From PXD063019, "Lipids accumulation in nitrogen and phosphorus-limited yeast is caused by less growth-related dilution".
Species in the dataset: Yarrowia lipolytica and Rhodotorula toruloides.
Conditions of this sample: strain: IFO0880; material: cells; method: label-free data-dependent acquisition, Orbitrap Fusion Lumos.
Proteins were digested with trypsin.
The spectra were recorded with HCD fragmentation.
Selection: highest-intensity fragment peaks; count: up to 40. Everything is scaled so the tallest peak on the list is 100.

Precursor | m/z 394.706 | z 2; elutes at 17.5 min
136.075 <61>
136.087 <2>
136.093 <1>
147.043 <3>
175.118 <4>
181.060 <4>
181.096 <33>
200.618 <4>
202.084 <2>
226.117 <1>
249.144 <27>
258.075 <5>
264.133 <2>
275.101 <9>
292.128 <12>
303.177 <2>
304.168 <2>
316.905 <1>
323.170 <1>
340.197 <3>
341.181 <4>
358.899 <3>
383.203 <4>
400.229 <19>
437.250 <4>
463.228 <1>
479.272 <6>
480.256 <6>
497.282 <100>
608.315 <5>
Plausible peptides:
1. YQPPGAR (0.98)
Modified residues: none
Elemental formula: C35H53N11O10
Monoisotopic mass: 787.3977 Da
Bonds covered: 4 of 6
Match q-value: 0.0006
Source protein: Eukaryotic translation initiation factor 3 subunit A (TIF32, A0A061BH40)
Species: Rhodotorula toruloides
Precursor neutral mass: 787.397 Da
Labelled peaks:
175.118	y1
303.177	y3
400.229	y4
200.618	y4 2+
497.282	y5
249.144	y5 2+
292.128	b2
383.203	y4-NH3
480.256	y5-NH3
608.315	y6-NH3
275.101	b2-NH3
264.133	a2
226.117	internal-QP
323.170	internal-QPP
136.075	immonium Y